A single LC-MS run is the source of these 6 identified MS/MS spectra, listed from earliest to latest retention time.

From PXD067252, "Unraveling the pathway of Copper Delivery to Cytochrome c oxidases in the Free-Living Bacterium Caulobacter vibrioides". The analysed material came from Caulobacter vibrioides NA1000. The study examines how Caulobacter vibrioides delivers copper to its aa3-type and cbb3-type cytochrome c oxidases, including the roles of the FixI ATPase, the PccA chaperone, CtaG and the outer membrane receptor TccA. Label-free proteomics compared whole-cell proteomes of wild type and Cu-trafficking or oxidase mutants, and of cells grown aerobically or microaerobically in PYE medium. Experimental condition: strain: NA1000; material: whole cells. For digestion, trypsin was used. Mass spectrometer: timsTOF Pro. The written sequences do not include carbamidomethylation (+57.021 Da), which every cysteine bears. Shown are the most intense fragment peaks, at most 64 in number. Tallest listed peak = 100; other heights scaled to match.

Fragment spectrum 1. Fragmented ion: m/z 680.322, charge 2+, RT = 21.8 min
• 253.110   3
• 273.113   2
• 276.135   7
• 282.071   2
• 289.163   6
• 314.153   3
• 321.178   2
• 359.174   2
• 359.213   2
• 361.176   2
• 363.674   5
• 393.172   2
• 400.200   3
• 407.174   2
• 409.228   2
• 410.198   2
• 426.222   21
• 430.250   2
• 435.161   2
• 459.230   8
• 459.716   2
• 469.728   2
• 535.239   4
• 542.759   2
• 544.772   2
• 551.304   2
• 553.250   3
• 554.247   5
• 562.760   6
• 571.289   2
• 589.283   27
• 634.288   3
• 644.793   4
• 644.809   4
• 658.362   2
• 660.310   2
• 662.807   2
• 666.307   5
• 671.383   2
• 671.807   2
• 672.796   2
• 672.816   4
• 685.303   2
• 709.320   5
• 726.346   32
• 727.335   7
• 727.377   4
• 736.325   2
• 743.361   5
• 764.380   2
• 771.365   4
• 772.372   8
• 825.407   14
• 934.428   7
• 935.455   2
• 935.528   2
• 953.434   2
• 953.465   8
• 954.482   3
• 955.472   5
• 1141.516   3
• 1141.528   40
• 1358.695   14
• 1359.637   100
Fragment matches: 276.135 (b3), 289.163 (y2), 359.174 (internal MQV), 363.674 (y5^2), 400.200 (internal VHY), 407.174 (b4), 426.222 (y3), 535.239 (b5), 542.759 (y8^2), 562.760 (y9-NH3^2), 589.283 (y4), 644.809 (y10^2), 671.807 (precursor-NH3^2), 709.320 (y5-NH3), 726.346 (y5), 743.361 (a7), 771.365 (b7), 825.407 (y6), 934.428 (b8), 953.465 (y7), 1141.528 (y9), 1359.637 (precursor)
Rank 1: AFGMQVHYHNR
How sure: 99%
Intensity explained: 70%
Organism: Caulobacter vibrioides
Precursor neutral mass: 1358.629 Da

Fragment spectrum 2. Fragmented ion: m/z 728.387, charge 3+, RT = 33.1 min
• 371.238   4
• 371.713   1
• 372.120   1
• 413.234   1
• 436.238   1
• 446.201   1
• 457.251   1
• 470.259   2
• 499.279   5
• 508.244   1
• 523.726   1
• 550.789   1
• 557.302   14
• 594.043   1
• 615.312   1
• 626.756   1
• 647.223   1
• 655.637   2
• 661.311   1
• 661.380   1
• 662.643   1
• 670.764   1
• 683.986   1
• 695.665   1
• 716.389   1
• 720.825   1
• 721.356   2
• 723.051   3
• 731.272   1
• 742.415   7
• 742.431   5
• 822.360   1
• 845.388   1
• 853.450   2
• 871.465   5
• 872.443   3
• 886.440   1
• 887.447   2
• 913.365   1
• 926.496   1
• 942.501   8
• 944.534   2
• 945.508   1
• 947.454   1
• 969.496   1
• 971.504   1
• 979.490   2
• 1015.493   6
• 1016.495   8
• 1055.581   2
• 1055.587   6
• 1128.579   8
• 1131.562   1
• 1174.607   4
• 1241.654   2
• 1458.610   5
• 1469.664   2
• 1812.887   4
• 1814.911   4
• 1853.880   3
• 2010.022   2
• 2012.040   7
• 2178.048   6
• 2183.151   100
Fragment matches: 371.238 (y3), 371.713 (y7^2), 436.238 (y8^2), 508.244 (b9^2), 557.302 (y5), 742.415 (y7), 853.450 (y8-H2O), 871.465 (y8), 886.440 (b8), 887.447 (b8+i), 942.501 (y9), 1015.493 (b9), 1055.587 (y10), 1128.579 (b10), 1241.654 (b11), 1812.887 (b17), 1814.911 (y16), 2183.151 (precursor)
Rank 1: GIVVMRDDEIIAEGKGEPVR
How sure: 90%
Intensity explained: 65%
Organism: Caulobacter vibrioides
Precursor neutral mass: 2182.139 Da

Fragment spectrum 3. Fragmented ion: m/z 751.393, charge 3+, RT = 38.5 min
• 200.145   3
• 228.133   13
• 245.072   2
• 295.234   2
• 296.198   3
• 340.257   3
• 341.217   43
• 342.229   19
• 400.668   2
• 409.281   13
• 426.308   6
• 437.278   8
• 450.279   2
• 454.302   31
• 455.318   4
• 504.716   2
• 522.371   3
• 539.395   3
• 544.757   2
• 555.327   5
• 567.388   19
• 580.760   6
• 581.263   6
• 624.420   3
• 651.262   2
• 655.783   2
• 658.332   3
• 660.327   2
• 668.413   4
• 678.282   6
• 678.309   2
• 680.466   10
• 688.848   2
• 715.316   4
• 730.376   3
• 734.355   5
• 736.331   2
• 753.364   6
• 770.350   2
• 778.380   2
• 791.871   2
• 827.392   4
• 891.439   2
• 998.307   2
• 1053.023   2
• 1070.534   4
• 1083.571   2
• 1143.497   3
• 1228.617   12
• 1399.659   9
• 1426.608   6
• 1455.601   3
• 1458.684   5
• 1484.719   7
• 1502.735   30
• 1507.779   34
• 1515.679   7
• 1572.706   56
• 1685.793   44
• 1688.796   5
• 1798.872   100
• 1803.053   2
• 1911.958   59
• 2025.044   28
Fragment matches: 228.133 (b2), 340.257 (internal III), 341.217 (b3), 426.308 (a4), 437.278 (b4-NH3), 450.279 (y4-H2O), 454.302 (b4), 539.395 (a5), 555.327 (y5), 567.388 (b5), 668.413 (y6), 680.466 (b6), 891.439 (y16-NH3^2), 1228.617 (y10), 1515.679 (y13), 1572.706 (y14), 1685.793 (y15), 1798.872 (y16), 1911.958 (y17), 2025.044 (y18)
Rank 1: LNIIIIGDGDCREDLSHLAK
How sure: 90%
Intensity explained: 66%
Organism: Caulobacter vibrioides
Precursor neutral mass: 2251.157 Da

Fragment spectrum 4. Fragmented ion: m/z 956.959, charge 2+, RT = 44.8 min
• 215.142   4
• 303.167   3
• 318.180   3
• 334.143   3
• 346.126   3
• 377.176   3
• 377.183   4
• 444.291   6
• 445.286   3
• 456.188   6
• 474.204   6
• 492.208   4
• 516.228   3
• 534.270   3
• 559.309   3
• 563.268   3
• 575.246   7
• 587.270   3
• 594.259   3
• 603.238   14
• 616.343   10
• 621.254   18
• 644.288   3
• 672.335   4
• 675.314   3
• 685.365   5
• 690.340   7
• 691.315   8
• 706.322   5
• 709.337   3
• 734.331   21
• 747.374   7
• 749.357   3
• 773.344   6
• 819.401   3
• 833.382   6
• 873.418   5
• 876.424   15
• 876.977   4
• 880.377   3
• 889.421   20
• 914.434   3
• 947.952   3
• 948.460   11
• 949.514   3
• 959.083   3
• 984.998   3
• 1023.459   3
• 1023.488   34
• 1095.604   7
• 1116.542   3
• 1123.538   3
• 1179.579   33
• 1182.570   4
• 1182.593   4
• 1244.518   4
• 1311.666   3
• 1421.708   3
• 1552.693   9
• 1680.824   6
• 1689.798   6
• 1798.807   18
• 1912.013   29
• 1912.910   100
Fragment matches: 346.126 (internal TDE), 377.183 (b4), 444.291 (y4), 474.204 (b5-H2O), 492.208 (b5), 559.309 (y5), 603.238 (b6-H2O), 616.343 (y6), 621.254 (b6), 734.331 (b7), 747.374 (y7), 773.344 (b8-H2O), 819.401 (y15^2), 876.424 (y8), 947.952 (precursor-H2O^2), 948.460 (precursor-NH3^2), 1023.488 (y9), 1179.579 (y11), 1421.708 (y13), 1912.910 (precursor)
Rank 1: FGATDEIGVFEMGDVGLR
How sure: 99%
Intensity explained: 56%
Organism: Caulobacter vibrioides
Precursor neutral mass: 1911.903 Da

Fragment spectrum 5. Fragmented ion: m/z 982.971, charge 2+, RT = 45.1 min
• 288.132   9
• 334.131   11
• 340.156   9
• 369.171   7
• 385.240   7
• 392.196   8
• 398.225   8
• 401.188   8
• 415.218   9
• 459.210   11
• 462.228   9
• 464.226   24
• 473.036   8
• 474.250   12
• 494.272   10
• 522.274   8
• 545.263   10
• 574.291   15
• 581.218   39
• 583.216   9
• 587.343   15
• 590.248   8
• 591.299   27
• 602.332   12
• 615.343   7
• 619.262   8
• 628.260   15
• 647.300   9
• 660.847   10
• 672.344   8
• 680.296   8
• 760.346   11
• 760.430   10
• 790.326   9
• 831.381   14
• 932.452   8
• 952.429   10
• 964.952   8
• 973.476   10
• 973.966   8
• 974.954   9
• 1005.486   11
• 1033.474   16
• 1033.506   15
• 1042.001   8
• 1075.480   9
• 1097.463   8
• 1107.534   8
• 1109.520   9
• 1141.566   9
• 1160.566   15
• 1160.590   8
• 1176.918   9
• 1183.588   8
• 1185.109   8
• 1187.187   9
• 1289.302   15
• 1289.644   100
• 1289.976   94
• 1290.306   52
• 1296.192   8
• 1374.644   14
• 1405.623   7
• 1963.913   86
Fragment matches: 288.132 (b3-H2O), 574.291 (y5), 591.299 (b5), 760.346 (y7), 831.381 (y8), 932.452 (y9), 973.966 (precursor-H2O^2), 1033.506 (b9), 1160.566 (y11), 1374.644 (y13)
Rank 1: FTGWVDVDLTAEGEAQAR
How sure: 90%
Intensity explained: 14%
Organism: Caulobacter vibrioides
Precursor neutral mass: 1963.927 Da

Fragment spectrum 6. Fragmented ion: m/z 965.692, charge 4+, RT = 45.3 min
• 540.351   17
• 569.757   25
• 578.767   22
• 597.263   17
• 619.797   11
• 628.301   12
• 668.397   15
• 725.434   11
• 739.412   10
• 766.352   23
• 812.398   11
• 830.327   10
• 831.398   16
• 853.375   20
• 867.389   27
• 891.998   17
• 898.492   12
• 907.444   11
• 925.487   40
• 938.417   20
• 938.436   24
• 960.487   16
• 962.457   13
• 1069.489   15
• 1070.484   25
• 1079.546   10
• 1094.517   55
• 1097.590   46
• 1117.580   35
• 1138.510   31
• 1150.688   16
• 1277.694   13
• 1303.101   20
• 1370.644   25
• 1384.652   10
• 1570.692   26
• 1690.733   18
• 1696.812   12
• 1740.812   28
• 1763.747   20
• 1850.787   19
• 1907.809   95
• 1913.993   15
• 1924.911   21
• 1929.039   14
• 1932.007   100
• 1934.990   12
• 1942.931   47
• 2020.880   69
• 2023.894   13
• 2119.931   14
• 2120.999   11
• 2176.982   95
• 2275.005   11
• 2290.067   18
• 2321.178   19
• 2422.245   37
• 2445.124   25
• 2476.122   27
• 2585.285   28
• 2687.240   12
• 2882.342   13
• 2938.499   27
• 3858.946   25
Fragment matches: 569.757 (b11-H2O^2), 578.767 (b11^2), 619.797 (b12-NH3^2), 628.301 (b12^2), 1069.489 (b10), 1138.510 (b11-H2O), 1303.101 (y26^2), 1384.652 (b13), 1570.692 (b15), 1690.733 (b34^2), 1740.812 (b17), 1763.747 (y17), 1850.787 (y18), 1907.809 (y19), 2020.880 (y20), 2119.931 (y21), 2176.982 (y22), 2290.067 (y23), 2476.122 (y25), 2687.240 (y27-NH3)
Rank 1: VVQMAHSCGVSVEGELGVLGSLETGMGEAEDGHGFEGK
How sure: 90%
Intensity explained: 37%
Organism: Caulobacter vibrioides
Precursor neutral mass: 3858.739 Da
Probable second peptide in the scan: AGHVNYGIIPGVVYTSPEVATVGKTEDELKAEGVAYK, 4+, precursor 966.25. Ions: 925.487 (b9), 1277.694 (b13), 2321.178 (y22), 2422.245 (y23), 2585.285 (y24)